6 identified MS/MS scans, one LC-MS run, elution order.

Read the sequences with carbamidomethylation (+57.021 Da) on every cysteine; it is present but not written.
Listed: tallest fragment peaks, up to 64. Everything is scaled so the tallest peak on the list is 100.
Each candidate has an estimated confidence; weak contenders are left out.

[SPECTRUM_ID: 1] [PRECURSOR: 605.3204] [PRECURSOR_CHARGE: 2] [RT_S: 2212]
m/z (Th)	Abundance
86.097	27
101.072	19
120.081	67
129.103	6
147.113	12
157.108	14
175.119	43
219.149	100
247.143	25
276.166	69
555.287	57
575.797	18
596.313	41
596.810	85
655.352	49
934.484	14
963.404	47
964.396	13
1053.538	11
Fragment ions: 175.119 -> y1 +R; 276.166 -> y2 +T; 655.352 -> y5 +HIE; 1053.538 -> y9; 555.287 -> b5; 934.484 -> b8 +HIE; 157.108 -> y1-H2O; 596.313 -> precursor-H2O++; 596.810 -> precursor-NH3++; 86.097 -> immonium L/I
Best match: RPSVDHIETR
ID confidence: probable, 90%

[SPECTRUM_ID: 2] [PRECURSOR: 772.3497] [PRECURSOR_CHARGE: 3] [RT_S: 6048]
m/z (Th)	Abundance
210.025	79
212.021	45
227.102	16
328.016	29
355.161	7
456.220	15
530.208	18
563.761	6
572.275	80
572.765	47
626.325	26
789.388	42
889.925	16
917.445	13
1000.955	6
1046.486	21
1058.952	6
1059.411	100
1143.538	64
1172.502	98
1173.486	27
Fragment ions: 456.220 -> y4; 626.325 -> y6 +GL; 789.388 -> y7 +Y; 917.445 -> y8 +Q; 1046.486 -> y9 +E; 1143.538 -> y10 +P; 572.275 -> y10++; 1000.955 -> y17++; 1059.411 -> b10; 530.208 -> b10++; 1172.502 -> b11 +L; 563.761 -> y10-NH3++; 227.102 -> internal-PE; 355.161 -> internal-PEQ
Best match: AGADSCRPEDLPEQYGLHDGK
ID confidence: probable, 90%

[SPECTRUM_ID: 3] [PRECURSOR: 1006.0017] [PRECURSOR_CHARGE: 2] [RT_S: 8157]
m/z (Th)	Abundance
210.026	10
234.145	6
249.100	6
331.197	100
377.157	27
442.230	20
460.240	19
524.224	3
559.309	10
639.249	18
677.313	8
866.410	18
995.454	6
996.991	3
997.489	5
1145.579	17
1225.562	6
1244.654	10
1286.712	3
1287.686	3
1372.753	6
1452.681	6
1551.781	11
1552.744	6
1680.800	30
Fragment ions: 234.145 -> y2 +SK; 331.197 -> y3 +P; 460.240 -> y4 +E; 559.309 -> y5 +V; 1145.579 -> y10; 1244.654 -> y11 +V; 1372.753 -> y12 +K; 249.100 -> b2 +(pyro)-QH; 377.157 -> b3 +Q; 524.224 -> b4 +F; 639.249 -> b5 +D; 866.410 -> b7 +KV; 995.454 -> b8 +E; 1225.562 -> b10 +MV; 677.313 -> b11++ +Q; 1452.681 -> b12 +V; 1551.781 -> b13 +V; 1680.800 -> b14 +E; 442.230 -> y4-H2O; 996.991 -> precursor-H2O++; 997.489 -> precursor-NH3++
Best match: (pyro)-QHQFDKVEMVQVVEPSK
ID confidence: secure, 99%

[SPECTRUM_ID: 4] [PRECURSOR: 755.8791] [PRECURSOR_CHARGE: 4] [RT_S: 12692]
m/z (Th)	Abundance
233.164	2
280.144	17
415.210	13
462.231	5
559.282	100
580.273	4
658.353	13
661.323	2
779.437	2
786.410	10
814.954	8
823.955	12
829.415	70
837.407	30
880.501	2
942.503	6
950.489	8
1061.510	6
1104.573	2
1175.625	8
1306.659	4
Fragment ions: 462.231 -> y4; 559.282 -> y5 +P; 280.144 -> y5++; 658.353 -> y6 +V; 786.410 -> y7 +Q; 1104.573 -> b9; 1175.625 -> b10 +A; 1306.659 -> b11 +M; 1061.510 -> b18++; 233.164 -> a2
Best match: LFPVHYLAYAMWEGKDEALQVPSAER
ID confidence: probable, 90%

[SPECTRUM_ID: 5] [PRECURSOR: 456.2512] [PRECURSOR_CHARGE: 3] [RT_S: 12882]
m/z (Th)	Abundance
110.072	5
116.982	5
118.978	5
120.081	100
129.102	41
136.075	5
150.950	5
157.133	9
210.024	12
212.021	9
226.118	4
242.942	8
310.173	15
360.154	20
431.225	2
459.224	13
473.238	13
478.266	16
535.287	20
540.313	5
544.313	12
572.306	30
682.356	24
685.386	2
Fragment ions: 310.173 -> y2 +YK; 478.266 -> y4 +PA; 535.287 -> y5 +G; 682.356 -> y6 +F; 473.238 -> b4; 572.306 -> b5 +V; 685.386 -> b6 +L; 129.102 -> y1-H2O; 544.313 -> a5; 226.118 -> internal-GPA; 360.154 -> internal-PFD; 459.224 -> internal-PFDV; 120.081 -> immonium F; 136.075 -> immonium Y
Best match: IPFDVLFGPAYK
ID confidence: secure, 99%

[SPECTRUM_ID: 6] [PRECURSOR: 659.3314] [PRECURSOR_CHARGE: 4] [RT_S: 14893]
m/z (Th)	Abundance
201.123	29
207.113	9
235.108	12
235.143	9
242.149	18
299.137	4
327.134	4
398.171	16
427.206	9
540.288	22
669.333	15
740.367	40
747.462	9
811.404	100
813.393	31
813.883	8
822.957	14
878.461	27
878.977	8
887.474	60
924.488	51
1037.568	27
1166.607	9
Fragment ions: 427.206 -> y3 +HDR; 540.288 -> y4 +L; 669.333 -> y5 +E; 740.367 -> y6 +A; 811.404 -> y7 +A; 924.488 -> y8 +I; 1037.568 -> y9 +L; 1166.607 -> y10 +E; 813.393 -> y15++; 242.149 -> b3 +GIA; 201.123 -> internal-LS; 207.113 -> internal-AY-CO; 235.108 -> internal-AY; 299.137 -> internal-YY-CO; 327.134 -> internal-YY; 398.171 -> internal-AYY
Best match: GIAYYVAGTLSDADAELIAAELHDR
ID confidence: probable, 90%

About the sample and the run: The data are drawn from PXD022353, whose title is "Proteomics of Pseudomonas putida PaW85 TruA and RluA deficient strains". The sample is from Pseudomonas putida KT2440. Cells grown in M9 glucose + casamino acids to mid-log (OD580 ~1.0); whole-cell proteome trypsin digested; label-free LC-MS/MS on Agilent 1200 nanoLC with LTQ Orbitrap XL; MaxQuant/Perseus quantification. Sample conditions: strain: PaW85 (KT2440 isogenic); material: whole cells; genotype: rluA deletion; medium: M9 glucose + casamino acids; time: mid-log phase. The proteins were cleaved with trypsin. Acquired on LTQ Orbitrap XL.